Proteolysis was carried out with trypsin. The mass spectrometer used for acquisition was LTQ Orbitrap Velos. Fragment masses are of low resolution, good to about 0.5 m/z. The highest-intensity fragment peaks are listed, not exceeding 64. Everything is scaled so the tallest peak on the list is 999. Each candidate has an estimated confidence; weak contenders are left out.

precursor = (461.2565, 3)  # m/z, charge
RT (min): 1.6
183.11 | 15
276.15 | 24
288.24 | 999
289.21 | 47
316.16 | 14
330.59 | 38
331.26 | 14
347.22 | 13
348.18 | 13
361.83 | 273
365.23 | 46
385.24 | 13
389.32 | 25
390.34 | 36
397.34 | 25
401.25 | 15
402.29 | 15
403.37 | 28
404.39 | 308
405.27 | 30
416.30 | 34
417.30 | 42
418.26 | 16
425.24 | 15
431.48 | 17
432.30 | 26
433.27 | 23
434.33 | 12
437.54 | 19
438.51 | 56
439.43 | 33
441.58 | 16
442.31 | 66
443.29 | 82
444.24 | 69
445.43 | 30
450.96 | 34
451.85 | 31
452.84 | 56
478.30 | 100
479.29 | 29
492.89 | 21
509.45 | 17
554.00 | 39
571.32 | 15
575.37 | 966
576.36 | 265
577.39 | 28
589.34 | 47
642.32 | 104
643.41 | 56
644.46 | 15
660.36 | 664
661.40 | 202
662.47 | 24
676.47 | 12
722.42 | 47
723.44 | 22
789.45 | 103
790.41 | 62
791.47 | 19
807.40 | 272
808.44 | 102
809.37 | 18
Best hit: FQLSLAFPLW(kyn)R [strong, 90%]
Modifications: oxidation to kynurenine on W10
Elemental formula: C68H100N16O15
Monoisotopic mass: 1380.7554 Da
Explained intensity: 80%
Bond coverage: 7 of 10
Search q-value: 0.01
Precursor neutral mass: 1380.748 Da
Residues whose order the peaks leave open: F1-Q2, S4-L5, W10-R11
Peak labels: b(2) at 276.15, y(4) 2+ at 288.24, y(5) 2+ at 361.83, y(2) at 365.23, b(3) at 389.32, y(6) 2+ at 397.34, b(7) 2+ at 404.39, b(8) 2+ at 452.84, y(3) at 478.30, y(3) M+1 at 479.29, y(9) 2+ at 554.00, y(4) at 575.37, y(4) M+1 at 576.36, b(5) at 589.34, b(6)-H2O at 642.32, b(6) at 660.36, b(6) M+1 at 661.40, y(5) at 722.42, y(5) M+1 at 723.44, b(7)-H2O at 789.45, b(7) at 807.40, b(7) M+1 at 808.44